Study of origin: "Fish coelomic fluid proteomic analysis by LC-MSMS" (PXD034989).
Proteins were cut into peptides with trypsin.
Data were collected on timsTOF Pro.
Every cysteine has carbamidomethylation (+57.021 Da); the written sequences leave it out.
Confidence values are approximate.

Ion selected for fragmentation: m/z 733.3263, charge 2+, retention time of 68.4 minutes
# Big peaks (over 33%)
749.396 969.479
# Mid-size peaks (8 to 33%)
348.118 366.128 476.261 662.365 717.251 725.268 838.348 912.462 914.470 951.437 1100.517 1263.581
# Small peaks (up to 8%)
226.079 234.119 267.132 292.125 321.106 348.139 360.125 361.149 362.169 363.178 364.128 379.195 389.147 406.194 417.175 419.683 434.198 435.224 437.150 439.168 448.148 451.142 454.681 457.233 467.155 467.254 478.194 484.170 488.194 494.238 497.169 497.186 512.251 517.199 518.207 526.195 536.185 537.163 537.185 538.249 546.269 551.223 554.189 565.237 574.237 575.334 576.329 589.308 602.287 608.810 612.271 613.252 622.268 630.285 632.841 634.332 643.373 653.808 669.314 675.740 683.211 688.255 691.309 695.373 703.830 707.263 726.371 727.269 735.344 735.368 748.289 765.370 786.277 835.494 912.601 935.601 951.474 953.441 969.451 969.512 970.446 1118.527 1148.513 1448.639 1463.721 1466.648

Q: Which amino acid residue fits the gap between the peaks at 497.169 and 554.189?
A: The two peaks differ by 57.020; this matches glycine (G), residue mass 57.021.

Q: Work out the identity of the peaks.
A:
mz,ion
363.178,y3 +GMR
476.261,y4 +L
575.334,y5 +V
662.365,y6 +S
749.396,y7 +S
912.462,y8 +Y
969.479,y9 +G
1100.517,y10 +M
1263.581,y11 +Y
366.128,b3 +DSY
497.169,b4 +M
554.189,b5 +G
717.251,b6 +Y
951.474,y9-H2O
348.118,b3-H2O
536.185,b5-H2O
786.277,b7-H2O
526.195,a5

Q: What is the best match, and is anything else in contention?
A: DSYMGYSSVLGMR
Confidence: almost certain, 99%

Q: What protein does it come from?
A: Zmp:0000001082 (A0A8C1VQP3, Cyprinus carpio), residues 391 to 403 (not unique: other genes encoding it, 2).